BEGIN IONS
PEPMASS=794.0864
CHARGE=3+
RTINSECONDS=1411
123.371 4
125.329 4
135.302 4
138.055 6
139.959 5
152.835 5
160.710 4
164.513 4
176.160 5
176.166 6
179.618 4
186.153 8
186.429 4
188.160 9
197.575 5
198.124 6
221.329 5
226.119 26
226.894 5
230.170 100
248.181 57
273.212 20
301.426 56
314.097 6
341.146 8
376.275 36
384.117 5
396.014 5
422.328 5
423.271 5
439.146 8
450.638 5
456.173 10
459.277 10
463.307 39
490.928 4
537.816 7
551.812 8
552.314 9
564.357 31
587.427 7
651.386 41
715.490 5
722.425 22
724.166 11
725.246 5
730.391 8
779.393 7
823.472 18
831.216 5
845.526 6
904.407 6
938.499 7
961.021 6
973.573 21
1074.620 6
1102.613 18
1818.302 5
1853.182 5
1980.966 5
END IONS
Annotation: y1 +K(tmt) (376.28), y2 +S (463.31), y3 +T (564.36), y4 +S (651.39), y5 +A (722.43), y6 +T (823.47), y7 +D (938.50), b1 +(tmt)-K(tmt) (587.43), b2 +Q (715.49), b4 +EE (973.57), b5 +E (1102.61), b5++ (551.81), b9++ (779.39), a5 (1074.62), internal-PQD (341.15), internal-PQDD (456.17), cleaved tag (230.17), b5++ isotope (552.31)
Peptide: (tmt)-K(tmt)QEEEPQDDTASTSK(tmt) - high
Mods: a TMT 6/10/11-plex tag on the N-terminus, a TMT 6/10/11-plex tag on K1 and a TMT 6/10/11-plex tag on K15 | Error: -0.0 ppm | Explained intensity: 51% | Backbone bonds with an ion: 11 of 14 | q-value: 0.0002 | Species: Mus musculus | Measured neutral mass: 2379.237 Da | Residues the ladder does not order: P6-D8

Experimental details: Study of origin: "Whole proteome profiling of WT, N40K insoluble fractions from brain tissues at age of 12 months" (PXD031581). The biological material was derived from Mus musculus. The sample: run type: fraction series; material: hippocampus; time: 12 months of age; extract: RIPA-insoluble fraction (8 M urea, 2% SDS); tmt mix: wild type and N40K transgenic; fraction: 28. The peptides result from digestion with trypsin. Acquisition details: instrument Q Exactive HF, fragmentation HCD.